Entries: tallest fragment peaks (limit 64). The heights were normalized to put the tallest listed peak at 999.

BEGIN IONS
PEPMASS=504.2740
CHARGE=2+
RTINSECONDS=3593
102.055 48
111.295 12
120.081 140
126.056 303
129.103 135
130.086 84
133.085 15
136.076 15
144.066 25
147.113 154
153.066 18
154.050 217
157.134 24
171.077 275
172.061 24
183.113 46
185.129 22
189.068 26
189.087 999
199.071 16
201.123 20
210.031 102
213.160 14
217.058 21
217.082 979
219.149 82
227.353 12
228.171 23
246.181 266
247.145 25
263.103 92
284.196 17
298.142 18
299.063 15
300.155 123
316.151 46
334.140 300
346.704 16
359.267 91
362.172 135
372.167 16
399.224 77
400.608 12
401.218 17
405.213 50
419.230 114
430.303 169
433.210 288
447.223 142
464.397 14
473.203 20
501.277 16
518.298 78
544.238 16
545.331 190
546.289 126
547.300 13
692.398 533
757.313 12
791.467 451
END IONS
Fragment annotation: 102.055 is Imm-E, 120.081 is Imm-F, 129.103 is y1-18, 130.086 is y1-17, 147.113 is y1, 157.134 is internal-AI-28, 185.129 is internal-AI, 189.087 is a2, 199.071 is b2-18, 213.160 is internal-IV, 217.082 is b2, 219.149 is internal-VF-28, 228.171 is y2-18, 246.181 is y2, 247.145 is internal-VF, 263.103 is internal-FD, 284.196 is internal-AIV, 298.142 is b3-18, 300.155 is internal-DAI, 316.151 is b3, 334.140 is internal-FDA, 346.704 is y6(2+), 359.267 is y3, 362.172 is internal-VFD, 399.224 is internal-DAIV, 430.303 is y4, 433.210 is internal-VFDA, 447.223 is internal-FDAI, 545.331 is y5, 692.398 is y6, 791.467 is y7
Interpretation: SEVFDAIVK (very high, 99%)
Calculated mass: 1006.5335 Da; Error: -0.1 ppm; Backbone bonds with an ion: 7 of 8; From protein: Carbon monoxide dehydrogenase (cooS, Q18CR1); Location: 181-189; Protein's organism: Clostridioides difficile; Precursor neutral mass: 1006.533 Da

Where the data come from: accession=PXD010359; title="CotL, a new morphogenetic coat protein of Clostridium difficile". The sample was taken from Clostridioides difficile 630. Sample conditions: strain: 630; material: spores; extract: total spore proteins, urea 8 M. Protein cleavage by trypsin. Mass spectrometer: Q Exactive HF. Fragmentation method: HCD.